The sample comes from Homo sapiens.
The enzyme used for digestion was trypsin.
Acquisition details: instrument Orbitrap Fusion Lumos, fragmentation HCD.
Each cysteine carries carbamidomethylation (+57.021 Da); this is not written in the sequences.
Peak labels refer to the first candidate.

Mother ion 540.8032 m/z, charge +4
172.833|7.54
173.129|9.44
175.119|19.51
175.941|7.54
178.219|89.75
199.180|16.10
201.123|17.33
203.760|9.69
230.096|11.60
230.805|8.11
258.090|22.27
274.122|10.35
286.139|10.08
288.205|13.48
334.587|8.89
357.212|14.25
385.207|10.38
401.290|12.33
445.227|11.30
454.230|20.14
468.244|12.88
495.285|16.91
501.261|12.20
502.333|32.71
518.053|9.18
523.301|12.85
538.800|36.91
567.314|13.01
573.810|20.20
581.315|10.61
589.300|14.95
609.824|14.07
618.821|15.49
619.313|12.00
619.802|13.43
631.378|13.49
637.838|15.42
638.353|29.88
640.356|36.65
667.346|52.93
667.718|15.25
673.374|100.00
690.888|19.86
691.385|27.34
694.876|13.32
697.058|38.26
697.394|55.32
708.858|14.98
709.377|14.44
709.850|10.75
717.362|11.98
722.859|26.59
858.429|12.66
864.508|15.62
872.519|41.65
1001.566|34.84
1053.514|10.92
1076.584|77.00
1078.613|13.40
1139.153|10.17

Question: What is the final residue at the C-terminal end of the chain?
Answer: Arginine (R)

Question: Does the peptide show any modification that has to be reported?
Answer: Yes, list a diglycine remnant of ubiquitin on K9.

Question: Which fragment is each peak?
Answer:
y1+	175.119
y2+	288.205
y3+	401.290
y4+	502.333
y5+	631.378
y8+	872.519
y9+	1001.566
y11++	690.888
y16+++	640.356
y17+++	673.374
y18+++	697.058
b13++	708.858
y11++ iso1	691.385
y18+++ iso1	697.394

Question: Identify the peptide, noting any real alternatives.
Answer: AAVGRPLDK(+114.04)HEGALETLLR
Estimated confidence: confident, 98%
Alternative assignments: none

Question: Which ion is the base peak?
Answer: That's y17+++ at m/z 673.374, in other words the last 17 residues (VGRPLDKHEGALETLLR), charge 3+.

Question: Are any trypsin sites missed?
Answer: Zero missed sites.